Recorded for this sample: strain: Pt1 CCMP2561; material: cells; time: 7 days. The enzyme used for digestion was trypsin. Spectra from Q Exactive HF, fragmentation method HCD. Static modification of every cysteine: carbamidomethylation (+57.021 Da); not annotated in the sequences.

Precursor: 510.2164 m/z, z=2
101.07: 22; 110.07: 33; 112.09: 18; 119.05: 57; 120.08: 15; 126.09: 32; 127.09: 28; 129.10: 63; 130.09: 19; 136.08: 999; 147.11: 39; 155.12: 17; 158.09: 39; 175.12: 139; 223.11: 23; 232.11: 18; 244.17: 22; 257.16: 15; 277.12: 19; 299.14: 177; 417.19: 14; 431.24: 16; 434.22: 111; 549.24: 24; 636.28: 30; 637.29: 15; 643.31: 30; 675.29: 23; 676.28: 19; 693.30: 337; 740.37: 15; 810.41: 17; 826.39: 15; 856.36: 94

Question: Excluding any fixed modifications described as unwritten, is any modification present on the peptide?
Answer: No modification to report.

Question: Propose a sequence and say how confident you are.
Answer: {"YYGSDCVR": "99%"}

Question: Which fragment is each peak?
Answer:
112.09	immonium R-17
136.08	immonium Y
158.09	y1-17
175.12	y1
257.16	y2-17
299.14	a2
417.19	y3-17
434.22	y3
549.24	y4
636.28	y5
675.29	y6-18
676.28	y6-17
693.30	y6
856.36	y7

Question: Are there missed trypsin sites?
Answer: No site was missed.

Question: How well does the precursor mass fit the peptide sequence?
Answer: Calculated m/z 510.2162 implies an error of +0.4 ppm.

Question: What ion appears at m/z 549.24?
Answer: The annotation at m/z 549.24 is y4, which stands for the last 4 residues (DCVR), charge 1+.

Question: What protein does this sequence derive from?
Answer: Uncharacterized protein (PTTT1_LOCUS10965, A0A8J9S1B2), residues 155 to 162.